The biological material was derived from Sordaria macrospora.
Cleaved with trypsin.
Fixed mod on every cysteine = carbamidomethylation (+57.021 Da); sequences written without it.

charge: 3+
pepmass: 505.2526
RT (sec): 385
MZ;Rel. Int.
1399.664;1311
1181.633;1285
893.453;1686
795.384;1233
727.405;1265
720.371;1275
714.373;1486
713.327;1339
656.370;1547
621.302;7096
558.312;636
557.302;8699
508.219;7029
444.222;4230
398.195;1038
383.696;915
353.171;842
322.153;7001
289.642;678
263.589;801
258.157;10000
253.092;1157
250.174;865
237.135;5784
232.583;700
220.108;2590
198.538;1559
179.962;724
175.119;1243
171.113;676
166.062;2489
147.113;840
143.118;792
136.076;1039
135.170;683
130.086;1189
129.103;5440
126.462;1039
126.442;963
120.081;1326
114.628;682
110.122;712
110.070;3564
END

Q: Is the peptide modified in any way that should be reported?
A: Yes. Modification list: oxidation on M12.

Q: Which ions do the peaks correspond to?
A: 175.119 is y1 +R | 322.153 is y2 +M(ox) | 508.219 is y4 +AD | 621.302 is y5 +I | 720.371 is y6 +V | 237.135 is b2 +VH | 893.453 is b8 | 258.157 is y2-CH4SO | 444.222 is y4-CH4SO | 557.302 is y5-CH4SO | 656.370 is y6-CH4SO | 727.405 is y7-CH4SO | 353.171 is b6-H2O(2+) | 110.070 is immonium H

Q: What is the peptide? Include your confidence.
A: VHDNKEAVIADM(ox)R
Confidence: 0.99

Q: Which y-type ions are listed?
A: y1, y2, y4, y5 and y6.

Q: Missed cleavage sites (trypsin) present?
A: Yes; the enzyme missed 1, after K5.